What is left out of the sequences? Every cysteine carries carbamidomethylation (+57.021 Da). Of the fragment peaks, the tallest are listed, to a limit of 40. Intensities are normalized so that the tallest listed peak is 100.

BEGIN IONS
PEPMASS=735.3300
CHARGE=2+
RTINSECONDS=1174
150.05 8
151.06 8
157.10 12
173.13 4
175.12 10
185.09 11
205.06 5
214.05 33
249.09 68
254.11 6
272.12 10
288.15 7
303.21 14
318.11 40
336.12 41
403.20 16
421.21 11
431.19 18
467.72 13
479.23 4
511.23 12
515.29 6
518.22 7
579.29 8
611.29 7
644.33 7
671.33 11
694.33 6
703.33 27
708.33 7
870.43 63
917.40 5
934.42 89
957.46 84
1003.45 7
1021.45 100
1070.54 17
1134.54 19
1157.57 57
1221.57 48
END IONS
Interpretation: TM[Oxidation]SISPEEM[Oxidation]EKR [confident, 99%]
Modified residues: oxidation on M2 and oxidation on M9 | Calculated monoisotopic mass: 1468.6538 Da | Precursor mass error: -5.7 ppm | Share of listed intensity explained: 87% | Cleavages seen: 8 of 11 | Source protein: Lipid A biosynthesis acyltransferase (Fjoh_4503, A5FBC6) | Observed mass: 1468.645 Da | Order not fixed by the main ion series: T1-M2, P6-E7, M9-E10
Peak assignments:
ion	m/z
y1	175.12
b2-CH4SO	185.09
b2	249.09
b3-CH4SO	272.12
internal-SIS	288.15
y2	303.21
b3-H2O	318.11
b3	336.12
b4-H2O	431.19
y7 2+	467.72
y8-CH4SO 2+	479.23
y8 2+	511.23
y4-CH4SO	515.29
b5-H2O	518.22
y4	579.29
y10 2+	611.29
y5-CH4SO	644.33
p-CH4SO 2+	703.33
y5	708.33
y7-CH4SO	870.43
y7-NH3	917.40
y7	934.42
y8-CH4SO	957.46
y8-H2O	1003.45
y8	1021.45
y9-CH4SO	1070.54
y9	1134.54
y10-CH4SO	1157.57
y10	1221.57

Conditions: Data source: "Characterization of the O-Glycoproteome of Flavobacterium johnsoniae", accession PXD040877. Derived from Flavobacterium johnsoniae UW101. Conditions of this sample: strain: UW101; material: soluble fraction; extract: SDS-PAGE gel bands, trypsin digest. For digestion, trypsin was used. Instrument used: Orbitrap Fusion Lumos.